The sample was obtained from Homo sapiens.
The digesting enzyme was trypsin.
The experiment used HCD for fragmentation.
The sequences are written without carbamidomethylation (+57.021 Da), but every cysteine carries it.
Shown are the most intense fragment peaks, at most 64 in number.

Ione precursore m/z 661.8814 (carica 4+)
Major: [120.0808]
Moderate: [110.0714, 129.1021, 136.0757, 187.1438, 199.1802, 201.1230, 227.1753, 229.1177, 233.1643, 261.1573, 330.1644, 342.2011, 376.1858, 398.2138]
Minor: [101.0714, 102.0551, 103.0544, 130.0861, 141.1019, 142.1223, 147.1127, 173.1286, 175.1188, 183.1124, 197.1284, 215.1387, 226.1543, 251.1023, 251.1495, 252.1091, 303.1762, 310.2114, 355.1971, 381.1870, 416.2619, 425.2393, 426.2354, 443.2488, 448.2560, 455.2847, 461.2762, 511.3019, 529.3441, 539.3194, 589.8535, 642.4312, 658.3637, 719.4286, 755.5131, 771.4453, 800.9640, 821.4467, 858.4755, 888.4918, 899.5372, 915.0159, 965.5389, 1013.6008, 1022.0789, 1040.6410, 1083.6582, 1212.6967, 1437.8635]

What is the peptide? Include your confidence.
FLDILLTLDYPKEALKLFIHNK
Estimated confidence: 99%

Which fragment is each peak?
120.08 -> F immonium, 233.16 -> a2, 201.12 -> int(LD-CO), 229.12 -> int(LD), 129.10 -> y1-H2O, 261.16 -> b2, 199.18 -> int(IL-CO), 342.20 -> int(LDI), 376.19 -> b3, 398.21 -> y3, 187.14 -> int(LT-CO), 330.16 -> int(TLD), 110.07 -> H immonium, 136.08 -> Y immonium, 227.18 -> int(IL), 226.15 -> int(PK), 215.14 -> int(LT), 719.43 -> y12^2, 965.54 -> y16^2, 658.36 -> y5, 771.45 -> y6, 511.30 -> y4, 800.96 -> y13^2, 252.11 -> int(HN), 539.32 -> int(PKEAL), 858.48 -> y14^2, 899.54 -> y7, 443.25 -> int(LTLD), 1437.86 -> y12, 147.11 -> y1, 130.09 -> y1-NH3, 1083.66 -> y9, 1212.70 -> y10, 1022.08 -> y17^2, 915.02 -> y15^2, 197.13 -> int(LT-H2O), 251.15 -> int(IH), 102.06 -> E immonium, 455.28 -> int(LDIL), 426.24 -> int(PKEA), 355.20 -> int(PKE), 381.19 -> y3-NH3

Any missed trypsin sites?
Cleavage was missed after K12 and K16, for a total of 2.

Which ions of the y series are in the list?
y1, y3, y4, y5, y6, y7, y9, y10, y12, y13, y14, y15, y16 and y17.

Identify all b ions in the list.
b2 and b3.